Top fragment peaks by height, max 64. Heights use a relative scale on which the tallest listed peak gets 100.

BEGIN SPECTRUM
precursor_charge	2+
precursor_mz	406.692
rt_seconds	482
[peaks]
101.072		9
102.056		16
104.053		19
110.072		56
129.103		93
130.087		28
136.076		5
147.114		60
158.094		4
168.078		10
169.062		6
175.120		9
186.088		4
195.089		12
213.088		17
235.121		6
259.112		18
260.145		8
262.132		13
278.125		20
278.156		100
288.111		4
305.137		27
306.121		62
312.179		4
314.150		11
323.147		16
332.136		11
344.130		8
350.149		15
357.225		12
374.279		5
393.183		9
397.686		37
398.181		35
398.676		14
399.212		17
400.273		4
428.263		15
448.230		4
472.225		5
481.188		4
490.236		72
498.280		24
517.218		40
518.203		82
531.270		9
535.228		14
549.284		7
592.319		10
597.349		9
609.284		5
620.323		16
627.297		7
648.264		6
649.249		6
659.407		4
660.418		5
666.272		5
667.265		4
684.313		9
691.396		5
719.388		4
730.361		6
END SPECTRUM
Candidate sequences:
1. QGHPDMK, almost certain
Calculated mass: 811.3647 Da | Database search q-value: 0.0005 | Measured neutral mass: 811.369 Da | Peptide ends: one end was not made by the enzyme | Order not shown by the fragments: none
Fragment annotation:
101.072  a1+
104.053  immonium M
110.072  immonium H
129.103  y1-H2O+
130.087  y1-NH3+
147.114  y1+
158.094  a2+
168.078  b2-H2O+
169.062  b2-NH3+
186.088  b2+
195.089  internal-GH
213.088  internal-PD
235.121  internal-HP
259.112  b5-H2O++
260.145  y2-H2O+
278.156  y2+
305.137  b3-H2O+
306.121  b3-NH3+
314.150  y5++
323.147  b3+
344.130  internal-PDM
350.149  internal-HPD
393.183  y3+
397.686  parent-H2O++
398.181  parent-NH3++
472.225  y4-H2O+
481.188  internal-HPDM
490.236  y4+
517.218  b5-H2O+
518.203  b5-NH3+
535.228  b5+
609.284  y5-H2O+
627.297  y5+
648.264  b6-H2O+
649.249  b6-NH3+
666.272  b6+
684.313  y6+

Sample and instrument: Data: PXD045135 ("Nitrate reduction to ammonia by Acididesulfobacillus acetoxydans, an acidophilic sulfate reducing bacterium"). Sample organism: Acididesulfobacillus acetoxydans. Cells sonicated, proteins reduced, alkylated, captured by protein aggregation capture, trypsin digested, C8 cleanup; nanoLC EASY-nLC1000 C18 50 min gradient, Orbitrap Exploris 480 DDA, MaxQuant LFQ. Conditions of this sample: strain: DSM 29876; material: cells; medium: anoxic basal medium with glycerol and yeast extract; time: mid-exponential phase; treatment: sulfate as electron acceptor (20 mM sulfate). The protein sample was treated with trypsin for digestion. Run on Orbitrap Exploris 480, fragmented with HCD.